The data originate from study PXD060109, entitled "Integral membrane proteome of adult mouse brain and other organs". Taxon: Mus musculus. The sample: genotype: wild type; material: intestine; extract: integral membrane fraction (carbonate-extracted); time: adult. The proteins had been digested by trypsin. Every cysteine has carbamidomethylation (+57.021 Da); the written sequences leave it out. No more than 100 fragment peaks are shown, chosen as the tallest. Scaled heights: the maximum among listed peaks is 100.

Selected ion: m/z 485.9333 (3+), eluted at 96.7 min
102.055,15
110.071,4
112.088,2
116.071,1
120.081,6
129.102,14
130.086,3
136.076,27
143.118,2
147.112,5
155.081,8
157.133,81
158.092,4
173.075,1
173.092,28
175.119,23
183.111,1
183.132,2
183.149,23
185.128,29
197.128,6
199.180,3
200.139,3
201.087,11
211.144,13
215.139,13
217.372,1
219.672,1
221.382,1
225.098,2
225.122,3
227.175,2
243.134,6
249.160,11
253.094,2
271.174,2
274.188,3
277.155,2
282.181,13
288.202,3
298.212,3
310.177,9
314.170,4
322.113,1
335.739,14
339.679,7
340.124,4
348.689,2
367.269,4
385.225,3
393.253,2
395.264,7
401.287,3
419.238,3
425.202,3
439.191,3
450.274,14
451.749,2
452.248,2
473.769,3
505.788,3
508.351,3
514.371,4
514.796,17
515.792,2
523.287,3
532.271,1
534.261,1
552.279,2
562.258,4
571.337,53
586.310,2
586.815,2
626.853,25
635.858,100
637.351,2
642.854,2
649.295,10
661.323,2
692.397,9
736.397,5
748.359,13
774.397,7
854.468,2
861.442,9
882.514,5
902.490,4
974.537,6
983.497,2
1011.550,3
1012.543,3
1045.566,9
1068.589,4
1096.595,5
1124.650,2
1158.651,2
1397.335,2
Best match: AEPLALIVSHDYK
Estimated confidence: very strong
Modifications: none | Formula: C67H106N16O20 | Calculated mass: 1454.7769 Da | Share of listed intensity explained: 22% | Bond coverage: 11 of 12 | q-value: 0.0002 | Protein match: Apolipoprotein B-100 (Apob, E9Q414) | Position in protein: 1936-1948 | Observed mass: 1454.778 Da
Peaks accounted for: a2 at 173.092 | imm(Y) at 136.076 | imm(E) at 102.055 | y1-H2O at 129.102 | y6 at 748.359 | b2 at 201.087 | y5 at 649.295 | y2 at 310.177 | y7 at 861.442 | y9 at 1045.566 | y8 at 974.537 | y1 at 147.112 | y4 at 562.258 | imm(H) at 110.071 | y9²⁺ at 523.287 | y11³⁺ at 419.238 | y1-NH3 at 130.086 | y3 at 425.202 | y10 at 1158.651